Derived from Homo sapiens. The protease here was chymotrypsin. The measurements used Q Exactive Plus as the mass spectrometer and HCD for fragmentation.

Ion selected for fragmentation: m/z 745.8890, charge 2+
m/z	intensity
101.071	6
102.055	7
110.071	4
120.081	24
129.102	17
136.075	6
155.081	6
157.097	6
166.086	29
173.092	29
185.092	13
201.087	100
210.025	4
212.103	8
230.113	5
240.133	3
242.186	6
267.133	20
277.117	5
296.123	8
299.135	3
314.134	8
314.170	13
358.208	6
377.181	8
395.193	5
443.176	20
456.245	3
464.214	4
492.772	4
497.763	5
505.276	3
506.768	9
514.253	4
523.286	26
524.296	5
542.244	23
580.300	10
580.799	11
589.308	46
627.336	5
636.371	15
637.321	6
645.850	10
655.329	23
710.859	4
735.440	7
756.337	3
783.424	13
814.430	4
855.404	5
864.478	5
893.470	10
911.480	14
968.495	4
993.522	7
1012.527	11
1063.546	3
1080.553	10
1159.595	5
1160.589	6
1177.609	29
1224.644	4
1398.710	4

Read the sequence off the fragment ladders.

In neutral form, the 2+ precursor at m/z 745.8890 has a mass of 1489.763 Da.

Beginning at water plus a proton (19.018), read the y ions from the C-terminus:
y1 166.086: +147.068 = F
y2 267.133: +101.047 = T
y3 395.193: +128.060 = Q
y4 523.286: +128.093 = K
y5 636.371: +113.085 = L/I
y6 735.440: +99.069 = V
y7 864.478: +129.038 = E
y8 993.522: +129.044 = E
y9 1080.553: +87.031 = S
y10 1177.609: +97.056 = P
MH+ minus the last y ion: 313.16 = a gap that this step does not resolve

b ions, from the N-terminus, starting at a proton (1.007):
b2 201.087: +200.080 = a gap, perhaps A + E
b3 314.170: +113.083 = L/I
b? 756.337: +442.167 = a gap that this step does not resolve
b? 855.404: +99.067 = V
b? 968.495: +113.091 = L/I
b? 1224.644: +256.149 = a gap, perhaps K + Q
From: last b ion; to: whole peptide (MH+ - H2O); difference: 248.12 = a gap, perhaps F + T

These singly charged ions give only part of the sequence: [gap 200.080]LPSEEVLKQTF. I and L are not distinguished.

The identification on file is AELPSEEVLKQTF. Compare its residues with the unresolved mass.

AE accounts for the 200.080 gap (calc. 200.080).
The peptide's calculated mass is 1489.766 Da.

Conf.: confident
Identified fragments:
166.09  y1
267.13  y2
395.19  y3
523.29  y4
636.37  y5
735.44  y6
864.48  y7
993.52  y8
1080.55  y9
1177.61  y10
589.31  y10++
645.85  y11++
201.09  b2
314.17  b3
756.34  b7
855.40  b8
968.50  b9
1224.64  b11
377.18  y3-H2O
505.28  y4-H2O
1159.60  y10-H2O
1160.59  y10-NH3
580.30  y10-H2O++
580.80  y10-NH3++
173.09  a2
157.10  int. PS-CO
185.09  int. PS
212.10  int. QT-H2O
230.11  int. QT
242.19  int. LK
296.12  int. PSE-H2O
314.13  int. PSE
358.21  int. KQT
443.18  int. PSEE
542.24  int. PSEEV
655.33  int. PSEEVL
101.07  Imm-Q
102.06  Imm-E
120.08  Imm-F